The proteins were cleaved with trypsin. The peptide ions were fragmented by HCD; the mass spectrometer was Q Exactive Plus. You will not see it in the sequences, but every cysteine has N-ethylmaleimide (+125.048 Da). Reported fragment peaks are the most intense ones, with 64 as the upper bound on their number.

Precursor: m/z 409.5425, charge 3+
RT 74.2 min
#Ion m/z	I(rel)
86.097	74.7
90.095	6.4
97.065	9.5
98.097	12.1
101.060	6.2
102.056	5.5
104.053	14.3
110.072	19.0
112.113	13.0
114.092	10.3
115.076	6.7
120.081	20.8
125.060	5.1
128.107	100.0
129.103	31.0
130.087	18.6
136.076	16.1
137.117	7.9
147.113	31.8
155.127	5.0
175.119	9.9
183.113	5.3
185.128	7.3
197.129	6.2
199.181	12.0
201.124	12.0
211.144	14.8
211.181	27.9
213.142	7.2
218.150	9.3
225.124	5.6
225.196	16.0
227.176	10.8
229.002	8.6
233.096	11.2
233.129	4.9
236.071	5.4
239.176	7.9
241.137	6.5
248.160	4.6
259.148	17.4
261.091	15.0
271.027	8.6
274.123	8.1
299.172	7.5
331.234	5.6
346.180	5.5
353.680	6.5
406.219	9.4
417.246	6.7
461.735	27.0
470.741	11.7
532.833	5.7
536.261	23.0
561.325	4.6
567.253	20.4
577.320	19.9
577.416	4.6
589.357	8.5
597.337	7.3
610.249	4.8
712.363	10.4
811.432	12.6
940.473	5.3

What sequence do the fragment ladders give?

The precursor's neutral mass is 1225.606 Da, given m/z 409.5425 and charge 3+.

The y ladder begins at 19.018 (water plus a proton) and is read from the C-terminus:
y1 147.113: +128.095 = K
y2 218.150: +71.037 = A
y3 331.234: +113.084 = L/I
y5 597.337: +266.103 = a mass that would fit E + H
y6 712.363: +115.026 = D
y7 811.432: +99.069 = V
y8 940.473: +129.041 = E
MH+ minus the last y ion: 286.14 = a gap that this step does not resolve

So far the sequence reads <286.14>EVD<266.103>LAK, with masses in place of the unread parts. L is written for L/I.

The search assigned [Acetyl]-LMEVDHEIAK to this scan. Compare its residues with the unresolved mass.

286.14 = [Acetyl]-LM (calculated 286.135)
266.103 = HE (calculated 266.102)
The whole peptide comes to 1225.601 Da, against 1225.606 measured.

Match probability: 85%
Fragment matches:
mz,ion
86.097,Imm-L/I
102.056,Imm-E
104.053,Imm-M
110.072,Imm-H
128.107,a1
129.103,y1-H2O
130.087,y1-NH3
147.113,y1
185.128,internal IA
201.124,y2-NH3
218.150,y2
233.096,internal ME-CO
259.148,a2
261.091,internal ME
299.172,y5 2+
331.234,y3
406.219,y7 2+
461.735,y8-H2O 2+
470.741,y8 2+
536.261,y9 2+
597.337,y5
712.363,y6
811.432,y7
940.473,y8